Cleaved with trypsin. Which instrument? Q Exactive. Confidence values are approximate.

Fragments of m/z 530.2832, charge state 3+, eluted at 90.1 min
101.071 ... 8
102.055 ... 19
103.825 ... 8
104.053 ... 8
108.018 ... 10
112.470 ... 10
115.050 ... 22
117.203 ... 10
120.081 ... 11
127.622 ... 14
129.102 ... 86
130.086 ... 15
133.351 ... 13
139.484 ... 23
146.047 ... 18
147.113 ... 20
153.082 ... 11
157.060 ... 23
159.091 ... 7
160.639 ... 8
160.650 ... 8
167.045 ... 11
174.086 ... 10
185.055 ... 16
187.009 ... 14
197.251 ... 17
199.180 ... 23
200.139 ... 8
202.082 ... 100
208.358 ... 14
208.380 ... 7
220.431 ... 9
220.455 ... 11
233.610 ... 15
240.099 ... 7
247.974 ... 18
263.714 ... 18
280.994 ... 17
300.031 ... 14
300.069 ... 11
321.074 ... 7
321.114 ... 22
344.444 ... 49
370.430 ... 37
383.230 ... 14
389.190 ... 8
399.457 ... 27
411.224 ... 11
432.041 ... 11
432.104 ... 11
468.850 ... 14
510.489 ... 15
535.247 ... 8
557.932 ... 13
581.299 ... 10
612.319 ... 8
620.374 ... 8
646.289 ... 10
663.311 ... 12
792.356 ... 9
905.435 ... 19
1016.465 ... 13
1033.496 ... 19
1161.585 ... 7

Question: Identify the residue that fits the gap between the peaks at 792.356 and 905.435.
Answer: The gap comes to 113.079. The residue that fits is leucine or isoleucine (L/I), residue mass 113.084.

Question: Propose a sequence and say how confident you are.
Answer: {"SNIIKQLEQEQMK": "99%"}

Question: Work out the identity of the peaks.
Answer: imm. Q 101.07, imm. E 102.06, imm. M 104.05, y1-H2O 129.10, y1-NH3 130.09, y1 147.11, a2 174.09, b2-NH3 185.06, b2 202.08, y3-NH3 389.19, b4-NH3 411.22, y4 535.25, y9^2+ 581.30, y5-NH3 646.29, y5 663.31, y6 792.36, y7 905.44, y8-NH3 1016.47, y8 1033.50, y9 1161.59

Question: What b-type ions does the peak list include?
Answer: b2.

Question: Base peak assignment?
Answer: m/z 202.082 is identified as b2, representing the first 2 residues (SN), charge 1+.

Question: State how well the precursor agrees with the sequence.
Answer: Computed m/z 530.2836, giving -0.8 ppm error.

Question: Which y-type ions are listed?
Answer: y1, y4, y5, y6, y7, y8 and y9.